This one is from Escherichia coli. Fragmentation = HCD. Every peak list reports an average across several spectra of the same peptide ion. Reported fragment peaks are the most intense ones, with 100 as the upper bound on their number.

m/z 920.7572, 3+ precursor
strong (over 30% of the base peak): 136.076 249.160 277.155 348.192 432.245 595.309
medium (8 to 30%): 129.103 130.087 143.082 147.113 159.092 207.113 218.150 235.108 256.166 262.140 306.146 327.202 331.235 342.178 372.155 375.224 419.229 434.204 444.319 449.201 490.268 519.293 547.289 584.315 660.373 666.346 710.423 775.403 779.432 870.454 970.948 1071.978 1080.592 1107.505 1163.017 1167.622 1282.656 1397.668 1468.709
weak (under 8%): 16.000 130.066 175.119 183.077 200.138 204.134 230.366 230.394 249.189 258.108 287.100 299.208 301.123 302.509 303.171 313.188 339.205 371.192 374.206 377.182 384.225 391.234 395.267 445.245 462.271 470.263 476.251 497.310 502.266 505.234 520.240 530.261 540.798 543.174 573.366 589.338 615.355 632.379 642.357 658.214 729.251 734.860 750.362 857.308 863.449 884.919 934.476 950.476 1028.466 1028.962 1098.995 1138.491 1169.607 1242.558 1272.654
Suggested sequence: IYAAQASDGDNWADDSPLC(+57.02)HEILAK
Certainty: secure, 99%
PTMs: carbamidomethylation on C19 | Calculated mass: 2759.2497 Da | Share of listed intensity explained: 64% | Bond coverage: 20 of 24
Identified fragments:
  129.103 y1-H2O+
  130.087 y1-NH3+
  136.076 immonium Y
  143.082 AA internal
  147.113 y1+
  159.092 immonium W
  200.138 y2-H2O+
  207.113 YA-CO internal
  218.150 y2+
  235.108 YA internal
  249.160 a2+
  277.155 b2+
  287.100 GDN internal
  306.146 YAA internal
  331.235 y3+
  342.178 AAQA internal
  348.192 b3+
  391.234 a4+
  419.229 b4+
  434.204 YAAQ internal
  444.319 y4+
  519.293 a5+
  530.261 b5-NH3+
  540.798 y9++
  547.289 b5+
  573.366 y5+
  584.315 y10++
  710.423 y6+
  734.860 y13++
  750.362 PLC(+57.02)HEI internal
  870.454 y7+
  884.919 y15++
  970.948 y17++
  1028.466 y18++
  1028.962 y18++ M+1
  1071.978 y19++
  1080.592 y9+
  1098.995 y20-NH3++
  1107.505 y20++
  1163.017 y21-NH3++
  1167.622 y10+
  1242.558 y23++
  1282.656 y11+
  1397.668 y12+
  1468.709 y13+